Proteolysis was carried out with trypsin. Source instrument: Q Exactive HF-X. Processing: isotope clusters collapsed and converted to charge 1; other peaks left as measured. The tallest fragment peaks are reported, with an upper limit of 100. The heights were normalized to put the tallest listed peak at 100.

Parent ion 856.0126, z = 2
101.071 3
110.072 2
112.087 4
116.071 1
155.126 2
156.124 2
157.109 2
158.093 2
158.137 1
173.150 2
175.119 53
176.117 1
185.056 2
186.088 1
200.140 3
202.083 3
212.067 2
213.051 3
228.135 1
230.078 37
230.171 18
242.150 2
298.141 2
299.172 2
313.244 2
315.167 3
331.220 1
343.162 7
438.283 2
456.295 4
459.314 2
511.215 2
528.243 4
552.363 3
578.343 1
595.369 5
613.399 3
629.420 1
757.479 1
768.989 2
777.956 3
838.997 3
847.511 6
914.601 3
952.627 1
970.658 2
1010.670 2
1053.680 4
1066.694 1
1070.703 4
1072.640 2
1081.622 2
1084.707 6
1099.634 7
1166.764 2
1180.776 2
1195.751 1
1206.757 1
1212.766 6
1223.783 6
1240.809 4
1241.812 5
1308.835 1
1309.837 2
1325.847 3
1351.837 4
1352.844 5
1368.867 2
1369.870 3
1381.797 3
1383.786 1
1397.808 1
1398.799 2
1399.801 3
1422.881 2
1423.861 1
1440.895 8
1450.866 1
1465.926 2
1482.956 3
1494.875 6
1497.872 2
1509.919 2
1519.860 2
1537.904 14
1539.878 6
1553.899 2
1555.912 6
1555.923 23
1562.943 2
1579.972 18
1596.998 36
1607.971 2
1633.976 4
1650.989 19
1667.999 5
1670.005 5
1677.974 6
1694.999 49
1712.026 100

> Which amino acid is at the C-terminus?
That is arginine (R).

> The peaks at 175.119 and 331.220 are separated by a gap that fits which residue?
The residue matching the gap of 156.101 is arginine (R), residue mass 156.101.

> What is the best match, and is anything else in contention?
DNIQGITK(+229.16)PAIRR (confident, 99%)

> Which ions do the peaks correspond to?
101.071 is imm Q; 112.087 is imm R-NH3; 157.109 is y1-H2O; 158.093 is y1-NH3; 175.119 is y1; 202.083 is a2; 212.067 is b2-H2O; 213.051 is b2-NH3; 230.078 is b2; 230.171 is cleaved tag; 299.172 is internal IQG; 315.167 is a3; 331.220 is y2; 343.162 is b3; 438.283 is internal PAIR; 511.215 is b5-NH3; 528.243 is b5; 595.369 is y5-NH3; 629.420 is internal GITK(+229.16); 952.627 is y6-NH3; 1053.680 is y7-NH3; 1070.703 is y7; 1081.622 is b8-H2O; 1099.634 is b8; 1166.764 is y8-NH3; 1223.783 is y9-NH3; 1240.809 is y9; 1241.812 is y9 isotope; 1351.837 is y10-NH3; 1352.844 is y10-NH3 isotope; 1368.867 is y10; 1369.870 is y10 isotope

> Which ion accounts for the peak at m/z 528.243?
That's b5 at m/z 528.243, in other words the first 5 residues (DNIQG), charge 1+.

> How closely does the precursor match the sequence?
The m/z calculates to 856.0124, so the error is +0.2 ppm.

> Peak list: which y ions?
y1, y2, y7, y9 and y10.